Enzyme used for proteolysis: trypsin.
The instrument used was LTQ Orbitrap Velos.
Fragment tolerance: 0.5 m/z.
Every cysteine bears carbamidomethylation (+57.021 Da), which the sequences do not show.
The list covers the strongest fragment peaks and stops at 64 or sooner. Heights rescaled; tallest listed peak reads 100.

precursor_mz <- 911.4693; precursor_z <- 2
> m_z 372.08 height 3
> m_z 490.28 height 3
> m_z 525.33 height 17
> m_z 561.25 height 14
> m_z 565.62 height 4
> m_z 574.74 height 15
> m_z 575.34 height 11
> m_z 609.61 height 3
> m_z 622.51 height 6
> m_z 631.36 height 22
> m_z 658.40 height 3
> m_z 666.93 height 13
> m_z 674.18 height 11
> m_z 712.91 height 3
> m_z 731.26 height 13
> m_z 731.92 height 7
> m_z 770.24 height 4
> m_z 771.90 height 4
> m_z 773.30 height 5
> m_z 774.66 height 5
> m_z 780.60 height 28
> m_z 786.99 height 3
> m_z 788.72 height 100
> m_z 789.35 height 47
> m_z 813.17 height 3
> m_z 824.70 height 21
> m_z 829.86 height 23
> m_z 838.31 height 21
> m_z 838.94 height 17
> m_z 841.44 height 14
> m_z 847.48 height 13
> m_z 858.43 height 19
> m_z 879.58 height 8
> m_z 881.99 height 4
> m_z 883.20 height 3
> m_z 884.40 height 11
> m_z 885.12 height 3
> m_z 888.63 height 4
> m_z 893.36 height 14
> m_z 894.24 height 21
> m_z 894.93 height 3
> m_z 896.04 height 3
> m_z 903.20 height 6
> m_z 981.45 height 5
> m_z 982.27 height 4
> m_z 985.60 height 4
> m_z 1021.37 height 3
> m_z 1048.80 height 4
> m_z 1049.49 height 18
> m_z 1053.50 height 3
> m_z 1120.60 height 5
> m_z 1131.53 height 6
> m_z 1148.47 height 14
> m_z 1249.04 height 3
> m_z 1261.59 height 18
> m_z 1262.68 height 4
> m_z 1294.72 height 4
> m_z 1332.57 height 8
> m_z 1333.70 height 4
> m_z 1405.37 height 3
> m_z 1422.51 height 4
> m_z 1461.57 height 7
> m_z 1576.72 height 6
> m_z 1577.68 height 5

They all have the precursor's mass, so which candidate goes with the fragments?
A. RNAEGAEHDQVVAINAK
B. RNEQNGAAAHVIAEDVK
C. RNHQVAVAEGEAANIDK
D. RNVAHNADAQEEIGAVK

It's B: RNEQNGAAAHVIAEDVK. Matched fragment ions of the b and y series: 3 for A, 22 for B, 6 for C and 5 for D.

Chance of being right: 99%
Peak identities: 788.72 b15(2+); 631.36 b12(2+); 838.31 b16(2+); 894.24 b9-H2O; 1261.59 b12; 1049.49 b10; 525.33 b10(2+); 574.74 b11(2+); 841.44 b8; 1148.47 b11; 893.36 y8-NH3; 561.25 y5; 666.93 b13(2+); 731.26 b14(2+); 674.18 y6; 884.40 a9; 1332.57 b13; 1461.57 b14; 1576.72 b15; 1131.53 b11-NH3; 1120.60 a11; 981.45 y9; 1577.68 b15 M+1; 773.30 y7; 770.24 b7; 1294.72 y13; 1262.68 b12 M+1; 982.27 y9 M+1; 1333.70 b13 M+1; 372.08 a3; 490.28 y4